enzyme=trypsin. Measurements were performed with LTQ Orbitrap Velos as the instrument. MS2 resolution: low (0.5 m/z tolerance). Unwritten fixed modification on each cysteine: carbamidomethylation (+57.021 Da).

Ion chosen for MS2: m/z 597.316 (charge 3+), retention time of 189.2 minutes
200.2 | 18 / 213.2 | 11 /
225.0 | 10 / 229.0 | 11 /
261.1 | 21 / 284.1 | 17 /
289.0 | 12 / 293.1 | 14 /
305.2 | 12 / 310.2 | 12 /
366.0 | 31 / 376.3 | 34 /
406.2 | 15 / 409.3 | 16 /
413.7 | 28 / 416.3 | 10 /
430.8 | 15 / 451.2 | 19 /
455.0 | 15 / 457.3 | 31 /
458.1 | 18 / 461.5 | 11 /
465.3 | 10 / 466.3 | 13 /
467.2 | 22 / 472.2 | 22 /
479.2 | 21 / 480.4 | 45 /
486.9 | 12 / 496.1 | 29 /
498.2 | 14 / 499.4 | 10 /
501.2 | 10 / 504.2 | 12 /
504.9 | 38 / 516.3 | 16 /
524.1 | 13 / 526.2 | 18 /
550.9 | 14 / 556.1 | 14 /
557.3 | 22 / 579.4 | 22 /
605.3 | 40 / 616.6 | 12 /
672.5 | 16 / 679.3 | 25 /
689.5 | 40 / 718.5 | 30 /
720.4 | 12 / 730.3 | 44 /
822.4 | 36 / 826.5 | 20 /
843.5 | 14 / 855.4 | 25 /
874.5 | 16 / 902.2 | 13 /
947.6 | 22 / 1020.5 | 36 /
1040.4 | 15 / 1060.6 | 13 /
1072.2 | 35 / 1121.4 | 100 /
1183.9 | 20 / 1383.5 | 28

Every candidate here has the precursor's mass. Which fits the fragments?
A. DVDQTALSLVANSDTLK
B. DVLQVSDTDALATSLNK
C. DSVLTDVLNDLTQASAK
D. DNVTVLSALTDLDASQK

It's C: DSVLTDVLNDLTQASAK.

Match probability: 0.99
Annotated peaks: 305.2 [y3], 376.3 [y4], 504.2 [y5], 605.3 [y6], 718.5 [y7], 947.6 [y9], 1060.6 [y10], 516.3 [b5], 730.3 [b7], 843.5 [b8], 479.2 [b9^2], 822.4 [b16^2], 200.2 [y2-H2O], 284.1 [b3-H2O]